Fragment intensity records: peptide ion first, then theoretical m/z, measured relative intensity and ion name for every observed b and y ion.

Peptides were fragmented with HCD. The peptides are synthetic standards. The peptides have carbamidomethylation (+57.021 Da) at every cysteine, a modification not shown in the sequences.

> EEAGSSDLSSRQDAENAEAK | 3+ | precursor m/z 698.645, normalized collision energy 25
(147.113, 1) y1, (218.150, 5) y2, (259.092, 20) b2, (330.130, 5) b3, (387.151, 2) b4, (474.183, 2) b5,
(532.273, 3) y5, (566.273, 5) y10++, (609.789, 14) y11++, (653.305, 50) y12++, (661.315, 3) y6, (709.847, 24) y13++,
(732.352, 8) y7, (767.361, 38) y14++, (810.877, 92) y15++, (847.379, 4) y8, (854.393, 48) y16++, (882.903, 84) y17++,
(918.422, 100) y18++, (982.943, 3) y19++

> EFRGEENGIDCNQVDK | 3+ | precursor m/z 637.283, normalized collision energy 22
(147.113, 4) y1, (262.140, 16) y2, (361.208, 7) y3, (382.174, 5) y6++, (431.688, 3) b7++, (439.687, 23) y7++,
(460.199, 21) b8++, (489.267, 3) y4, (496.229, 7) y8++, (516.741, 24) b9++, (524.740, 6) y9++, (574.254, 12) b10++,
(581.761, 4) y10++, (603.310, 8) y5, (619.283, 4) b5, (654.270, 2) b11++, (748.326, 4) b6, (763.340, 15) y6,
(775.320, 7) b13++, (817.365, 1) y14++, (824.855, 8) b14++, (862.369, 7) b7, (878.367, 100) y7, (882.368, 4) b15++,
(919.390, 40) b8, (991.451, 4) y8, (1032.474, 9) b9, (1048.473, 4) y9, (1147.501, 1) b10

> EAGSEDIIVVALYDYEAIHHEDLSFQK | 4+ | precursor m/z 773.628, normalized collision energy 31
(147.113, 7) y1, (201.087, 7) b2, (275.171, 12) y2, (422.240, 12) y3, (509.272, 15) y4, (570.775, 9) y9++,
(589.210, 9) b6, (622.356, 22) y5, (627.317, 7) y10++, (662.836, 15) y11++, (669.986, 2) y16+++, (702.294, 27) b7,
(727.357, 17) y12++, (737.383, 11) y6, (808.889, 36) y13++, (815.378, 26) b8, (866.402, 58) y14++, (866.425, 58) y7,
(914.447, 23) b9, (947.934, 100) y15++, (1003.484, 32) y8, (1004.476, 62) y16++, (1013.515, 6) b10, (1039.995, 71) y17++,
(1084.552, 6) b11, (1089.529, 45) y18++, (1139.063, 25) y19++, (1140.543, 38) y9, (1195.605, 8) y20++, (1253.627, 7) y10,
(1324.664, 8) y11

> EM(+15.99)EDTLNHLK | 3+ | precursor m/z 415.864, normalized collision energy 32
(147.113, 43) y1, (199.132, 11) y3++, (256.153, 9) y4++, (260.197, 44) y2, (277.085, 12) b2, (312.695, 16) y5++,
(363.219, 28) y6++, (397.256, 47) y3, (406.128, 2) b3, (420.732, 18) y7++, (485.254, 9) y8++, (511.299, 100) y4,
(521.155, 2) b4, (558.771, 1) y9++, (622.202, 2) b5, (624.383, 34) y5, (725.430, 18) y6, (840.457, 9) y7,
(969.500, 1) y8

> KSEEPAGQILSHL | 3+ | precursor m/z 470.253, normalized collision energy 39
(132.102, 92) y1, (173.092, 6) b3++, (216.134, 16) b2, (269.161, 94) y2, (286.140, 12) b5++, (345.177, 11) b3,
(356.193, 65) y3, (468.269, 7) y9++, (469.277, 48) y4, (474.219, 100) b4, (571.272, 16) b5, (582.361, 15) y5,
(642.309, 13) b6, (699.331, 8) b7, (827.389, 13) b8